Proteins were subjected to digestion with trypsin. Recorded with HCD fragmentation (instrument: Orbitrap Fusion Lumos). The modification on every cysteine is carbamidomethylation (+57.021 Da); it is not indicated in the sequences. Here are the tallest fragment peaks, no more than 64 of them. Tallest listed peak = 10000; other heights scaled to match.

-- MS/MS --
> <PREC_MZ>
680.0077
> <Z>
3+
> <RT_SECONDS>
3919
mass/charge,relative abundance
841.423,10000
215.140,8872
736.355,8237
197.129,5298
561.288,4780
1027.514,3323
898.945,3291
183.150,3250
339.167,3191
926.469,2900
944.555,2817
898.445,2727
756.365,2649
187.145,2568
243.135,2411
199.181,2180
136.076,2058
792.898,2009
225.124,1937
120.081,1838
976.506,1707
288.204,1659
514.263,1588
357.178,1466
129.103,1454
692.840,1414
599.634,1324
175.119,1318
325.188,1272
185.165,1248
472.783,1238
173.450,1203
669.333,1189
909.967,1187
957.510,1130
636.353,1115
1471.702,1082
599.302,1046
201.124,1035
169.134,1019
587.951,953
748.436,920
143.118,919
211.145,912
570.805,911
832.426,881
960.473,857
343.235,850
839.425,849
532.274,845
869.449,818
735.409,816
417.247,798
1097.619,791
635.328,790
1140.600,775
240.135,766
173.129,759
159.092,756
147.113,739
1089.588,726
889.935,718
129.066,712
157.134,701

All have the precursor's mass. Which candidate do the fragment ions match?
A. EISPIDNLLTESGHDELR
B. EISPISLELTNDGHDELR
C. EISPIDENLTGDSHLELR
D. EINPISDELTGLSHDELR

Choice D, EINPISDELTGLSHDELR.

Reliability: almost certain
Marked peaks:
841.423: y15++
215.140: a2
736.355: y13++
561.288: y15+++
1027.514: y9
898.945: y16++ isotope
183.150: int(PI-CO)
339.167: b3-H2O
926.469: y8
898.445: y16++
756.365: y6
243.135: b2
792.898: y14++
225.124: b2-H2O
288.204: y2
514.263: y9++
357.178: b3
692.840: y12++
599.634: y16+++ isotope
175.119: y1
325.188: int(INP)
669.333: y5
1471.702: y13
599.302: y16+++
201.124: int(IS)
211.145: int(PI)
570.805: y10++
832.426: y15-H2O++
532.274: y4
869.449: y7
417.247: y3
635.328: y11++
1140.600: y10
173.129: int(IS-CO)
889.935: y16-NH3++